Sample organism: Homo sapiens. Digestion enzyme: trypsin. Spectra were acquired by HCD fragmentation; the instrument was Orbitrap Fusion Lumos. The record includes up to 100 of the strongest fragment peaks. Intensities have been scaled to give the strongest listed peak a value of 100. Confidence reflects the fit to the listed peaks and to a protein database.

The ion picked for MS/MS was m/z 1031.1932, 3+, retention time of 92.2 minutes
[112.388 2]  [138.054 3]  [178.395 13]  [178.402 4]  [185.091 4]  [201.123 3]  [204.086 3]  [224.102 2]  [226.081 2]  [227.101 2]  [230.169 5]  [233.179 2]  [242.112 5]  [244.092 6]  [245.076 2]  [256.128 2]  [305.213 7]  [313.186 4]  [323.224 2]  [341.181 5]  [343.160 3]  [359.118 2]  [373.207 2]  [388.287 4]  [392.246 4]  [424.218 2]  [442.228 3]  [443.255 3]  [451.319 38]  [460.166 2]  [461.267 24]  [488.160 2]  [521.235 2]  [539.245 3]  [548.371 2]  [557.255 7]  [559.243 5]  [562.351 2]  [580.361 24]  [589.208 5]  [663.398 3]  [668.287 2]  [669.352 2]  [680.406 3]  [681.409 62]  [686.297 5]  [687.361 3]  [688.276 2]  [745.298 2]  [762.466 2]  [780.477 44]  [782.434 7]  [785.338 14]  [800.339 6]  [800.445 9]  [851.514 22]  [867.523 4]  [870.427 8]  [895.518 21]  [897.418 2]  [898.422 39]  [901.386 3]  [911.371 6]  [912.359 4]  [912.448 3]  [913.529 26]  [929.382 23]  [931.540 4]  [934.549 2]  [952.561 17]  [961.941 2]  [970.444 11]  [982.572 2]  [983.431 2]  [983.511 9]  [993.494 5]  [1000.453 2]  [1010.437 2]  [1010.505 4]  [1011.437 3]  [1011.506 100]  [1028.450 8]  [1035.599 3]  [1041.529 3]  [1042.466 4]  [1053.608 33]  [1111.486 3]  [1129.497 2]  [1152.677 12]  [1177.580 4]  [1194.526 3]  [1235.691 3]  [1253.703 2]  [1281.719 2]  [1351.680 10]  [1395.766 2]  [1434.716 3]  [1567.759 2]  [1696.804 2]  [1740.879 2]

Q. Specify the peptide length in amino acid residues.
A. The peptide is 23 residues long.

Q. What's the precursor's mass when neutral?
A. Mass (neutral) 3090.558 Da, computed as (m/z − 1.00728) × 3.

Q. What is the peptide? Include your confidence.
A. (+304.21)-SS(+79.97)PELLPSGVTDENEVTTAVTEK(+304.21) (99%)

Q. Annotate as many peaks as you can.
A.
- 185.09: internal-PS
- 201.12: internal-VT
- 224.10: internal-PSG-H2O
- 226.08: internal-EN-H2O
- 227.10: internal-PE
- 242.11: internal-PSG
- 244.09: internal-EN
- 245.08: internal-DE
- 305.21: tag ion
- 341.18: internal-PSGV
- 343.16: internal-NEV
- 359.12: internal-DEN
- 373.21: internal-VTTA
- 392.25: b1+
- 442.23: internal-PSGVT
- 451.32: y1+
- 460.17: internal-TDEN
- 461.27: b2-H3PO4+
- 488.16: internal-DENE
- 557.26: internal-PSGVTD
- 559.24: b2+
- 562.35: y2-H2O+
- 580.36: y2+
- 663.40: y3-H2O+
- 681.41: y3+
- 687.36: b4-H3PO4+
- 762.47: y4-H2O+
- 780.48: y4+
- 785.34: b4+
- 800.45: b5-H3PO4+
- 851.51: y5+
- 870.43: a5+
- 898.42: b5+
- 913.53: b6-H3PO4+
- 934.55: y6-H2O+
- 952.56: y6+
- 983.51: a6+
- 993.49: b6-H2O+
- 1011.51: b6+
- 1035.60: y7-H2O+
- 1053.61: y7+
- 1152.68: y8+
- 1177.58: b8-H2O+
- 1253.70: b10-H3PO4+
- 1281.72: y9+
- 1351.68: b10+
- 1395.77: y10+
- 1434.72: b11-H2O+
- 1567.76: b12+
- 1696.80: b13+
- 1740.88: y13+

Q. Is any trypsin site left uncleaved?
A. The peptide contains none.

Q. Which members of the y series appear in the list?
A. y1, y2, y3, y4, y5, y6, y7, y8, y9, y10 and y13.

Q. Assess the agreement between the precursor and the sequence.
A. The calculated m/z comes out at 1031.1908, for an error of +2.3 ppm.